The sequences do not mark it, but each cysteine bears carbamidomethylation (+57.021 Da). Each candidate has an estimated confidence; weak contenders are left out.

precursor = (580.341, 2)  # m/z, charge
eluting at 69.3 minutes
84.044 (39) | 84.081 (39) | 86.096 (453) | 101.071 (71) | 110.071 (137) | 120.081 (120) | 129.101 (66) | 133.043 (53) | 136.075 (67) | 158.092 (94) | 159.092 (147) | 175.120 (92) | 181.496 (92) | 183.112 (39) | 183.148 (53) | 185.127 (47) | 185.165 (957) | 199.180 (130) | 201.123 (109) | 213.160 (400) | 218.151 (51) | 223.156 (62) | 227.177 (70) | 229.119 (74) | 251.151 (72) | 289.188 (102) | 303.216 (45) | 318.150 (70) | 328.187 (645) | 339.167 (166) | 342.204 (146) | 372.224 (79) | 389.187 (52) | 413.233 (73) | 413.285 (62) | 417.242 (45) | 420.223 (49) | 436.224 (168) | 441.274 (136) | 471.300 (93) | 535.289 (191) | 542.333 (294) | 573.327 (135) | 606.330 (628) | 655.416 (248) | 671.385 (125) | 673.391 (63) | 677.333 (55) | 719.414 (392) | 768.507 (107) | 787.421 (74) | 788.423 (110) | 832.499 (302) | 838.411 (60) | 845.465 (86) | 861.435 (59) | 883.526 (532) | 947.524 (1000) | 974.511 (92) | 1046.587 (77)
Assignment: LVDLIAVM[+15.9949]AAK, probability 0.99
PTMs: oxidation on M8; Elemental formula: C52H94N12O15S; Calculated monoisotopic mass: 1158.6682 Da; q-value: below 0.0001; From protein: Glyceraldehyde-3-phosphate dehydrogenase GAPDH2 (GAPDH2, A0A125YM60); Residues: 970-980; Protein's organism: Toxoplasma gondii
Fragment matches: 947.524 y9, 185.165 a2, 328.187 b3, 606.330 y6, 883.526 y9-CH4SO, 86.096 imm L/I, 213.160 b2, 719.414 y7, 832.499 y8, 542.333 y6-CH4SO, 655.416 y7-CH4SO, 535.289 y5, 436.224 y4, 342.204 int(DLI), 441.274 b4, 199.180 int(LI-CO), 201.123 y2-NH3, 289.188 y3, 372.224 y4-CH4SO, 1046.587 y10, 229.119 int(DL), 318.150 int(AVM[+15.9949]), 227.177 int(LI), 129.101 y1-H2O, 389.187 int(AVM[+15.9949]A), 218.151 y2, 185.127 int(IA), 84.081 imm K-NH3

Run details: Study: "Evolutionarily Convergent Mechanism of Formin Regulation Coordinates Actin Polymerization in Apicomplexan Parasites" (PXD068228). Source species: Toxoplasma gondii ME49. Sample conditions: strain: ME49; extract: in-gel tryptic digest. Enzymatic digestion was performed using trypsin. Instrument | Orbitrap Eclipse.